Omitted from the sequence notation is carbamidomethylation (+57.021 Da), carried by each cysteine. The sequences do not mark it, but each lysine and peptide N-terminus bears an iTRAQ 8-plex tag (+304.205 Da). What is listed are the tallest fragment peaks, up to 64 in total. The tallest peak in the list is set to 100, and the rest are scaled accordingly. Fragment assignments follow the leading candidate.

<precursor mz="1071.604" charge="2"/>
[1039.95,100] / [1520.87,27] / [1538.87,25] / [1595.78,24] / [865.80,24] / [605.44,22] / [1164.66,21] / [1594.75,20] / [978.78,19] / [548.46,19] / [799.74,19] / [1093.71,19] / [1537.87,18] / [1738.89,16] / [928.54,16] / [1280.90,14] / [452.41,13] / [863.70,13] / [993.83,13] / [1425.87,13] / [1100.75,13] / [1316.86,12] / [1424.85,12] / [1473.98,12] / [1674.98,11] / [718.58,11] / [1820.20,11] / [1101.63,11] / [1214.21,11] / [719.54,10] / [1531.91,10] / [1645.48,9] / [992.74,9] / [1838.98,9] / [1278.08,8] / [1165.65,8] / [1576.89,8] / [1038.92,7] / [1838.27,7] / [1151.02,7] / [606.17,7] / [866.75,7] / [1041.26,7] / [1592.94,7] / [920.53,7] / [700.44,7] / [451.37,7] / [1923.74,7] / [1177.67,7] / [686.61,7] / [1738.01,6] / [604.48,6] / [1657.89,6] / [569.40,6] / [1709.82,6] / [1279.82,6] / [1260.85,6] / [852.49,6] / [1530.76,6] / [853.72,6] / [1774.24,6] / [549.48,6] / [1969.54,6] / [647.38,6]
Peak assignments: 451.37 y1 +K | 548.46 y2 +P | 605.44 y3 +G | 718.58 y4 +I | 865.80 y5 +F | 978.78 y6 +I | 1093.71 y7 +D | 1279.82 y9 +EG | 1520.87 y12 +GAL | 1738.89 y14 +M[+15.9949]A | 863.70 b6 | 992.74 b7 +E | 1164.66 b9 +GD | 1424.85 b11 +IF | 1537.87 b12 +I | 1594.75 b13 +G | 700.44 y4-18 | 604.48 b3-18 | 1576.89 b13-18 | 549.48 y2 M+1 | 866.75 y5 M+1 | 1165.65 b9 M+1 | 1425.87 b11 M+1 | 1595.78 b13 M+1
Peptide call: VM[+15.9949]AGALEGDIFIGPK - uncertain or VM[+15.9949]AGALEGDLFIGPK - uncertain
Precursor neutral mass: 2141.193 Da

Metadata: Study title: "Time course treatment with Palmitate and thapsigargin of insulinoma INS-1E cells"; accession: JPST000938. Organism(s): Rattus rattus. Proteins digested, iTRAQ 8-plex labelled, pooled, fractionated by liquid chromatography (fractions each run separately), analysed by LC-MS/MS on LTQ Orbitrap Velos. Sample conditions: material: INS-1E insulinoma cells; strain: INS-1E. Proteolysis was carried out with trypsin. Which instrument and fragmentation? LTQ Orbitrap Velos and CID. Expect fragment mass errors of up to 0.5 m/z.